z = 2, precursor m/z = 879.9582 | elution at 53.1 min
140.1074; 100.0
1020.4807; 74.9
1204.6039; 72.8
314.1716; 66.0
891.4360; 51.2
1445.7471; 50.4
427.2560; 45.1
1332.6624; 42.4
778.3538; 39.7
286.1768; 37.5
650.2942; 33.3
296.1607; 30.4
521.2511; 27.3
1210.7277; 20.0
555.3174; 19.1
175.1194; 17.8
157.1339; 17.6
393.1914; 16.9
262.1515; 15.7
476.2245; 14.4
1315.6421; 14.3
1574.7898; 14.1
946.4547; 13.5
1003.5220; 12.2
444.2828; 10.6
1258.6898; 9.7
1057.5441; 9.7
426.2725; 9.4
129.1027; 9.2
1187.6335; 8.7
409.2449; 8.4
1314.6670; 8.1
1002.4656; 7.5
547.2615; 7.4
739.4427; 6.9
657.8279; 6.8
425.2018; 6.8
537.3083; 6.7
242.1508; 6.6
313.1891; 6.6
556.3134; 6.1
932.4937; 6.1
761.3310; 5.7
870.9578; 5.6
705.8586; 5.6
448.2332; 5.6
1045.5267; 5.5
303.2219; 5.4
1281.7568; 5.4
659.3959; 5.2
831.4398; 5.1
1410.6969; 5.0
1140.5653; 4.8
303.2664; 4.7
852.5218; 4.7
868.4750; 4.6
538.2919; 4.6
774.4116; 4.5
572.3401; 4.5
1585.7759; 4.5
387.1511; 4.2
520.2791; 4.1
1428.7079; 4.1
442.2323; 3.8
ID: K(prop)ELQK(prop)ELQEQMSR, probability 55%; or (prop)-KELQK(prop)ELQEQMSR, probability 35%
Positional isomers that this scan does not fully resolve.
Protein match: eIF5-mimic protein 2 (BZW1, Q7L1Q6)
Residues: 255-267
Protein's organism: Homo sapiens
Measured neutral mass: 1757.902 Da
Labelled peaks (best match): 175.1194 -> y1, 262.1515 -> y2, 393.1914 -> y3, 521.2511 -> y4, 650.2942 -> y5, 778.3538 -> y6, 891.4360 -> y7, 1020.4807 -> y8, 1204.6039 -> y9, 1332.6624 -> y10, 1445.7471 -> y11, 1574.7898 -> y12, 314.1716 -> b2, 427.2560 -> b3, 555.3174 -> b4, 739.4427 -> b5, 868.4750 -> b6, 761.3310 -> y6-NH3, 1002.4656 -> y8-H2O, 1315.6421 -> y10-NH3, 657.8279 -> y10-H2O++, 1428.7079 -> y11-NH3, 296.1607 -> b2-H2O, 409.2449 -> b3-H2O, 537.3083 -> b4-H2O, 538.2919 -> b4-NH3, 157.1339 -> a1, 286.1768 -> a2, 870.9578 -> prec-H2O++, 242.1508 -> int LQ, 313.1891 -> int QK(prop), 426.2725 -> int LQK(prop), 442.2323 -> int QK(prop)E

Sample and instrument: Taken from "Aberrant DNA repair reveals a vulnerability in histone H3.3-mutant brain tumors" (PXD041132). The sample material stems from Homo sapiens. The sample: strain: U2OS; material: cells (histone gel bands from total extract). The protease used was trypsin. MS2 spectra: HCD, acquired on Q Exactive HF.